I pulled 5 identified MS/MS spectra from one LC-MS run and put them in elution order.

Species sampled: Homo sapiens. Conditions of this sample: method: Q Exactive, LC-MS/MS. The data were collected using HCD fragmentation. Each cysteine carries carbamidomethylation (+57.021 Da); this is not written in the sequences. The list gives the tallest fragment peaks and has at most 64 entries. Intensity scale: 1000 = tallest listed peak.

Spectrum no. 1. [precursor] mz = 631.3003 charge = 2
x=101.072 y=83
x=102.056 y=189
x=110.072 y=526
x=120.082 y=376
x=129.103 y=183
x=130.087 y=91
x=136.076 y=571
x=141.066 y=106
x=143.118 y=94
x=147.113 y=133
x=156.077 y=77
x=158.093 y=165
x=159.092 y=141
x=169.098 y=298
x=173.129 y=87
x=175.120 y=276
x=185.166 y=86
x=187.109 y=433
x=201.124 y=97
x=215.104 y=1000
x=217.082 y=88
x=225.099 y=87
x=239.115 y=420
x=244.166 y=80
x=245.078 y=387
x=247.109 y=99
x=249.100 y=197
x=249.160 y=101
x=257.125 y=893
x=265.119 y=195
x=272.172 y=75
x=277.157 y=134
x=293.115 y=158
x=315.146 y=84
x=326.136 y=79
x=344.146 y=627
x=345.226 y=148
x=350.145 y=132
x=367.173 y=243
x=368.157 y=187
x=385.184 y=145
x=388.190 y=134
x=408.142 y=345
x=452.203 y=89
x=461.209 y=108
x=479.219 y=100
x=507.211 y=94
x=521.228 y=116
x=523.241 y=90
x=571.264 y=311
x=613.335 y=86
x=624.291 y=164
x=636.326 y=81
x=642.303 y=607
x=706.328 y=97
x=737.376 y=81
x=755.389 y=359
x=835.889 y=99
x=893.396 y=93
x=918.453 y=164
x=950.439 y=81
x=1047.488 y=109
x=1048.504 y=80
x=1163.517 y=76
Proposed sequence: VDEYLAWQHT
Confidence: near certain
Fragment annotation:
x=101.072 y=83 = Q immonium
x=102.056 y=189 = y1-H2O+
x=110.072 y=526 = H immonium
x=120.082 y=376 = n/a
x=129.103 y=183 = n/a
x=130.087 y=91 = n/a
x=136.076 y=571 = Y immonium
x=141.066 y=106 = n/a
x=143.118 y=94 = n/a
x=147.113 y=133 = n/a
x=156.077 y=77 = n/a
x=158.093 y=165 = n/a
x=159.092 y=141 = W immonium
x=169.098 y=298 = n/a
x=173.129 y=87 = n/a
x=175.120 y=276 = n/a
x=185.166 y=86 = n/a
x=187.109 y=433 = a2+
x=201.124 y=97 = n/a
x=215.104 y=1000 = b2+
x=217.082 y=88 = DE-CO internal
x=225.099 y=87 = n/a
x=239.115 y=420 = y2-H2O+
x=244.166 y=80 = n/a
x=245.078 y=387 = DE internal
x=247.109 y=99 = n/a
x=249.100 y=197 = n/a
x=249.160 y=101 = YL-CO internal
x=257.125 y=893 = y2+
x=265.119 y=195 = EY-CO internal
x=272.172 y=75 = n/a
x=277.157 y=134 = YL internal
x=293.115 y=158 = EY internal
x=315.146 y=84 = WQ internal
x=326.136 y=79 = b3-H2O+
x=344.146 y=627 = b3+
x=345.226 y=148 = n/a
x=350.145 y=132 = n/a
x=367.173 y=243 = y3-H2O+
x=368.157 y=187 = y3-NH3+
x=385.184 y=145 = y3+
x=388.190 y=134 = n/a
x=408.142 y=345 = DEY internal
x=452.203 y=89 = WQH internal
x=461.209 y=108 = n/a
x=479.219 y=100 = a4+
x=507.211 y=94 = b4+
x=521.228 y=116 = DEYL internal
x=523.241 y=90 = AWQH internal
x=571.264 y=311 = y4+
x=613.335 y=86 = n/a
x=624.291 y=164 = y5-H2O+
x=636.326 y=81 = n/a
x=642.303 y=607 = y5+
x=706.328 y=97 = n/a
x=737.376 y=81 = y6-H2O+
x=755.389 y=359 = y6+
x=835.889 y=99 = n/a
x=893.396 y=93 = n/a
x=918.453 y=164 = y7+
x=950.439 y=81 = n/a
x=1047.488 y=109 = y8+
x=1048.504 y=80 = n/a
x=1163.517 y=76 = n/a

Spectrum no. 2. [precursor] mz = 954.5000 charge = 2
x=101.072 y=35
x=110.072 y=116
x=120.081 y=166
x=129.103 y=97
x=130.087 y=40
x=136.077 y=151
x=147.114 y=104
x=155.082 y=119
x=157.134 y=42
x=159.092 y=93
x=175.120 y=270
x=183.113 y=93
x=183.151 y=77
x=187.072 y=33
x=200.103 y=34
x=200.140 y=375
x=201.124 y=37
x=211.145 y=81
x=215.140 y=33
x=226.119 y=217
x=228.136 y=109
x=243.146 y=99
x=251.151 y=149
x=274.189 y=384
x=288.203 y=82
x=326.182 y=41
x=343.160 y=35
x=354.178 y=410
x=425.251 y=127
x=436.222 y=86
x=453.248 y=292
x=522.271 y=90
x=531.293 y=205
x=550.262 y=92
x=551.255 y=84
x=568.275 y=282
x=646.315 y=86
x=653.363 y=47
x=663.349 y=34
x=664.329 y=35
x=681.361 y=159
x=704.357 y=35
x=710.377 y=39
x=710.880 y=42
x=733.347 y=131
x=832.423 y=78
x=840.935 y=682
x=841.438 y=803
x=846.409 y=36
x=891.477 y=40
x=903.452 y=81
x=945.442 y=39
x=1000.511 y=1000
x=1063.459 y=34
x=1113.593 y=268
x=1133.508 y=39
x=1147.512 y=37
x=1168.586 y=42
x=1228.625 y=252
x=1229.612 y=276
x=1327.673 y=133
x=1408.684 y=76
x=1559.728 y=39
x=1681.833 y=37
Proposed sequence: NLPGAQVDLPGLSEQDVR
Confidence: near certain
Fragment annotation:
x=101.072 y=35 = Q immonium
x=110.072 y=116 = n/a
x=120.081 y=166 = n/a
x=129.103 y=97 = n/a
x=130.087 y=40 = n/a
x=136.077 y=151 = n/a
x=147.114 y=104 = n/a
x=155.082 y=119 = PG internal
x=157.134 y=42 = n/a
x=159.092 y=93 = n/a
x=175.120 y=270 = y1+
x=183.113 y=93 = LS-H2O internal
x=183.151 y=77 = LP-CO internal
x=187.072 y=33 = n/a
x=200.103 y=34 = AQ internal
x=200.140 y=375 = a2+
x=201.124 y=37 = LS internal
x=211.145 y=81 = LP internal
x=215.140 y=33 = n/a
x=226.119 y=217 = PGA internal
x=228.136 y=109 = b2+
x=243.146 y=99 = n/a
x=251.151 y=149 = n/a
x=274.189 y=384 = y2+
x=288.203 y=82 = n/a
x=326.182 y=41 = n/a
x=343.160 y=35 = QVD internal
x=354.178 y=410 = PGAQ internal
x=425.251 y=127 = a5+
x=436.222 y=86 = b5-NH3+
x=453.248 y=292 = b5+
x=522.271 y=90 = n/a
x=531.293 y=205 = n/a
x=550.262 y=92 = n/a
x=551.255 y=84 = n/a
x=568.275 y=282 = PGAQVD internal
x=646.315 y=86 = y5+
x=653.363 y=47 = n/a
x=663.349 y=34 = b7-NH3+
x=664.329 y=35 = n/a
x=681.361 y=159 = n/a
x=704.357 y=35 = n/a
x=710.377 y=39 = n/a
x=710.880 y=42 = n/a
x=733.347 y=131 = y6+
x=832.423 y=78 = y16-NH3++
x=840.935 y=682 = y16++
x=841.438 y=803 = y16++ M+1
x=846.409 y=36 = n/a
x=891.477 y=40 = n/a
x=903.452 y=81 = y8+
x=945.442 y=39 = n/a
x=1000.511 y=1000 = y9+
x=1063.459 y=34 = n/a
x=1113.593 y=268 = y10+
x=1133.508 y=39 = n/a
x=1147.512 y=37 = n/a
x=1168.586 y=42 = n/a
x=1228.625 y=252 = y11+
x=1229.612 y=276 = n/a
x=1327.673 y=133 = n/a
x=1408.684 y=76 = n/a
x=1559.728 y=39 = n/a
x=1681.833 y=37 = n/a

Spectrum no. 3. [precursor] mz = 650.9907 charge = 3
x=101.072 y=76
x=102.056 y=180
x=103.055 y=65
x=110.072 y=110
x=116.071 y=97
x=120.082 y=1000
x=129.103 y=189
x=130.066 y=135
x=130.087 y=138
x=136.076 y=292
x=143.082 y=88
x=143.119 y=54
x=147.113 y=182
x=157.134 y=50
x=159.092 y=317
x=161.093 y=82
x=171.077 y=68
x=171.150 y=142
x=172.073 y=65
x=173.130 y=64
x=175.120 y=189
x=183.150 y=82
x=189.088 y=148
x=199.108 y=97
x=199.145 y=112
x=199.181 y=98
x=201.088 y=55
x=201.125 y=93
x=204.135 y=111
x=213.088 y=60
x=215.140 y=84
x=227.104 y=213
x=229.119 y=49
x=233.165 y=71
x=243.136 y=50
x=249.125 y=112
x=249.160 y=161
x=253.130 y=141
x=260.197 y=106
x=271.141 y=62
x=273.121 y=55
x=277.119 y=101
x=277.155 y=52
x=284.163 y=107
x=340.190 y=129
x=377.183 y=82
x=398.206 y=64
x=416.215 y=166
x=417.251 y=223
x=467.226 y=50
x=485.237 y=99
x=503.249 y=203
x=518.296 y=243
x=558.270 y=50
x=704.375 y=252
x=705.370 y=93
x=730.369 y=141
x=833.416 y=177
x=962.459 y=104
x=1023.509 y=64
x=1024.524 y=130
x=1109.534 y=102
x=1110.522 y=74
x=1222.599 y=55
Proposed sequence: STLSNPELFEEWTGNVK
Confidence: near certain
Fragment annotation:
x=101.072 y=76 = n/a
x=102.056 y=180 = E immonium
x=103.055 y=65 = n/a
x=110.072 y=110 = n/a
x=116.071 y=97 = n/a
x=120.082 y=1000 = F immonium
x=129.103 y=189 = y1-H2O+
x=130.066 y=135 = n/a
x=130.087 y=138 = y1-NH3+
x=136.076 y=292 = n/a
x=143.082 y=88 = n/a
x=143.119 y=54 = n/a
x=147.113 y=182 = y1+
x=157.134 y=50 = n/a
x=159.092 y=317 = W immonium
x=161.093 y=82 = a2+
x=171.077 y=68 = b2-H2O+
x=171.150 y=142 = n/a
x=172.073 y=65 = GN internal
x=173.130 y=64 = LS-CO internal
x=175.120 y=189 = n/a
x=183.150 y=82 = n/a
x=189.088 y=148 = b2+
x=199.108 y=97 = PE-CO internal
x=199.145 y=112 = n/a
x=199.181 y=98 = n/a
x=201.088 y=55 = n/a
x=201.125 y=93 = LS internal
x=204.135 y=111 = n/a
x=213.088 y=60 = n/a
x=215.140 y=84 = TL internal
x=227.104 y=213 = PE internal
x=229.119 y=49 = n/a
x=233.165 y=71 = n/a
x=243.136 y=50 = EL internal
x=249.125 y=112 = FE-CO internal
x=249.160 y=161 = n/a
x=253.130 y=141 = n/a
x=260.197 y=106 = n/a
x=271.141 y=62 = GNV internal
x=273.121 y=55 = TGN internal
x=277.119 y=101 = FE internal
x=277.155 y=52 = n/a
x=284.163 y=107 = b3-H2O+
x=340.190 y=129 = PEL internal
x=377.183 y=82 = n/a
x=398.206 y=64 = n/a
x=416.215 y=166 = TLSN internal
x=417.251 y=223 = y4+
x=467.226 y=50 = n/a
x=485.237 y=99 = b5-H2O+
x=503.249 y=203 = b5+
x=518.296 y=243 = y5+
x=558.270 y=50 = n/a
x=704.375 y=252 = y6+
x=705.370 y=93 = n/a
x=730.369 y=141 = n/a
x=833.416 y=177 = y7+
x=962.459 y=104 = y8+
x=1023.509 y=64 = n/a
x=1024.524 y=130 = n/a
x=1109.534 y=102 = y9+
x=1110.522 y=74 = n/a
x=1222.599 y=55 = y10+

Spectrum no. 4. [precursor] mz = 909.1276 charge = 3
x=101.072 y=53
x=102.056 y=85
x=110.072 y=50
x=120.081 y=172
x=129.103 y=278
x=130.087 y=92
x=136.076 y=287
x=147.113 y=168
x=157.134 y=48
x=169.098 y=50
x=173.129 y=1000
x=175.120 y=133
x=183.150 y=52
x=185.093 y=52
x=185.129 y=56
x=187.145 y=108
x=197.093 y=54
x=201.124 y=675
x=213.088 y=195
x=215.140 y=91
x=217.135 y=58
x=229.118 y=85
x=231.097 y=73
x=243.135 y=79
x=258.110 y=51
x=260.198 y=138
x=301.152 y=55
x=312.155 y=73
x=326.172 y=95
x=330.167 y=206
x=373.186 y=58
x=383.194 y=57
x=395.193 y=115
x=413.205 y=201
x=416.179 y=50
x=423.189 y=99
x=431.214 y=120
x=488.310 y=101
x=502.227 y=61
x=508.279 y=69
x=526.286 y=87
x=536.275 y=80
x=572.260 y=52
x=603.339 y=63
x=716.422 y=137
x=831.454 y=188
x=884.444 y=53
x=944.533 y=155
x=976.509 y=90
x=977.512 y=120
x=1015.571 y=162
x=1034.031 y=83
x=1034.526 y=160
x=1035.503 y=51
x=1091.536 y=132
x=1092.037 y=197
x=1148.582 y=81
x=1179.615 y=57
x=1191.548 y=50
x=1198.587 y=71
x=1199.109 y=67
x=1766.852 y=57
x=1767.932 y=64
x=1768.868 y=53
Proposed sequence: SLETLDN[Deamidated]GKPFQESYALDLDEVIK
Confidence: very likely
Alternatives: SLETLDNGKPFQ[Deamidated]ESYALDLDEVIK [long shot]
The fragments leave the site open.
Fragment annotation for the leading candidate:
x=101.072 y=53 = Q immonium
x=102.056 y=85 = E immonium
x=110.072 y=50 = n/a
x=120.081 y=172 = F immonium
x=129.103 y=278 = y1-H2O+
x=130.087 y=92 = y1-NH3+
x=136.076 y=287 = Y immonium
x=147.113 y=168 = y1+
x=157.134 y=48 = AL-CO internal
x=169.098 y=50 = n/a
x=173.129 y=1000 = a2+
x=175.120 y=133 = n/a
x=183.150 y=52 = n/a
x=185.093 y=52 = n/a
x=185.129 y=56 = AL internal
x=187.145 y=108 = TL-CO internal
x=197.093 y=54 = n/a
x=201.124 y=675 = b2+
x=213.088 y=195 = ET-H2O internal
x=215.140 y=91 = TL internal
x=217.135 y=58 = n/a
x=229.118 y=85 = LD internal
x=231.097 y=73 = ET internal
x=243.135 y=79 = LE internal
x=258.110 y=51 = QE internal
x=260.198 y=138 = y2+
x=301.152 y=55 = N[Deamidated]GK internal
x=312.155 y=73 = b3-H2O+
x=326.172 y=95 = n/a
x=330.167 y=206 = b3+
x=373.186 y=58 = PFQ internal
x=383.194 y=57 = n/a
x=395.193 y=115 = n/a
x=413.205 y=201 = b4-H2O+
x=416.179 y=50 = DN[Deamidated]GK internal
x=423.189 y=99 = n/a
x=431.214 y=120 = b4+
x=488.310 y=101 = y4+
x=502.227 y=61 = n/a
x=508.279 y=69 = n/a
x=526.286 y=87 = b5-H2O+
x=536.275 y=80 = n/a
x=572.260 y=52 = n/a
x=603.339 y=63 = y5+
x=716.422 y=137 = y6+
x=831.454 y=188 = y7+
x=884.444 y=53 = n/a
x=944.533 y=155 = y8+
x=976.509 y=90 = y17++
x=977.512 y=120 = n/a
x=1015.571 y=162 = y9+
x=1034.031 y=83 = y18++
x=1034.526 y=160 = y18++ M+1
x=1035.503 y=51 = n/a
x=1091.536 y=132 = y19++
x=1092.037 y=197 = y19++ M+1
x=1148.582 y=81 = n/a
x=1179.615 y=57 = n/a
x=1191.548 y=50 = n/a
x=1198.587 y=71 = n/a
x=1199.109 y=67 = n/a
x=1766.852 y=57 = n/a
x=1767.932 y=64 = n/a
x=1768.868 y=53 = n/a

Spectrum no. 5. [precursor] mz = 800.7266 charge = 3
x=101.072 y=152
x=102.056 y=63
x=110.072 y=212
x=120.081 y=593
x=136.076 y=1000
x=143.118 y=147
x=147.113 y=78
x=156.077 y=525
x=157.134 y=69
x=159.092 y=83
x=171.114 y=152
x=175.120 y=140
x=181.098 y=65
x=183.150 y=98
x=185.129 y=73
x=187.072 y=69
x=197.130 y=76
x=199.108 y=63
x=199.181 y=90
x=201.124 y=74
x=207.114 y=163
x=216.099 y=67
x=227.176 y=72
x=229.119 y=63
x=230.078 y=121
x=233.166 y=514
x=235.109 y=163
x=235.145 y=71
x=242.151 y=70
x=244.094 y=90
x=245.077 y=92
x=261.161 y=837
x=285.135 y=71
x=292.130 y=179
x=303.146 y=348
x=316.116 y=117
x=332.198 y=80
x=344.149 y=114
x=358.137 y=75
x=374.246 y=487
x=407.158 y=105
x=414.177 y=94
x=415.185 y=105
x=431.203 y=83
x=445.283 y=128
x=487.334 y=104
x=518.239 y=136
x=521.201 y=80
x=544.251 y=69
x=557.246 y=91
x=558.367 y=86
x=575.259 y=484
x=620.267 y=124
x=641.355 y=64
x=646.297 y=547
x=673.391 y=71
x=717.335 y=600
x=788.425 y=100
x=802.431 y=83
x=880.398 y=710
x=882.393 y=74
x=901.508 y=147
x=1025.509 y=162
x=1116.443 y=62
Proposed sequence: LFLLADEVYQDNVYAAGSQFH
Confidence: near certain
Fragment annotation:
x=101.072 y=152 = Q immonium
x=102.056 y=63 = E immonium
x=110.072 y=212 = H immonium
x=120.081 y=593 = F immonium
x=136.076 y=1000 = Y immonium
x=143.118 y=147 = n/a
x=147.113 y=78 = n/a
x=156.077 y=525 = y1+
x=157.134 y=69 = LA-CO internal
x=159.092 y=83 = n/a
x=171.114 y=152 = n/a
x=175.120 y=140 = n/a
x=181.098 y=65 = n/a
x=183.150 y=98 = n/a
x=185.129 y=73 = LA internal
x=187.072 y=69 = AD internal
x=197.130 y=76 = n/a
x=199.108 y=63 = n/a
x=199.181 y=90 = LL-CO internal
x=201.124 y=74 = EV-CO internal
x=207.114 y=163 = YA-CO internal
x=216.099 y=67 = SQ internal
x=227.176 y=72 = LL internal
x=229.119 y=63 = EV internal
x=230.078 y=121 = DN internal
x=233.166 y=514 = a2+
x=235.109 y=163 = YA internal
x=235.145 y=71 = n/a
x=242.151 y=70 = n/a
x=244.094 y=90 = QD internal
x=245.077 y=92 = DE internal
x=261.161 y=837 = b2+
x=285.135 y=71 = y2-H2O+
x=292.130 y=179 = YQ internal
x=303.146 y=348 = y2+
x=316.116 y=117 = ADE internal
x=332.198 y=80 = n/a
x=344.149 y=114 = DEV internal
x=358.137 y=75 = QDN internal
x=374.246 y=487 = b3+
x=407.158 y=105 = YQD internal
x=414.177 y=94 = y3-NH3+
x=415.185 y=105 = ADEV internal
x=431.203 y=83 = y3+
x=445.283 y=128 = FLLA internal
x=487.334 y=104 = b4+
x=518.239 y=136 = y4+
x=521.201 y=80 = YQDN internal
x=544.251 y=69 = n/a
x=557.246 y=91 = y5-H2O+
x=558.367 y=86 = b5+
x=575.259 y=484 = y5+
x=620.267 y=124 = n/a
x=641.355 y=64 = n/a
x=646.297 y=547 = y6+
x=673.391 y=71 = b6+
x=717.335 y=600 = y7+
x=788.425 y=100 = n/a
x=802.431 y=83 = b7+
x=880.398 y=710 = y8+
x=882.393 y=74 = n/a
x=901.508 y=147 = b8+
x=1025.509 y=162 = n/a
x=1116.443 y=62 = n/a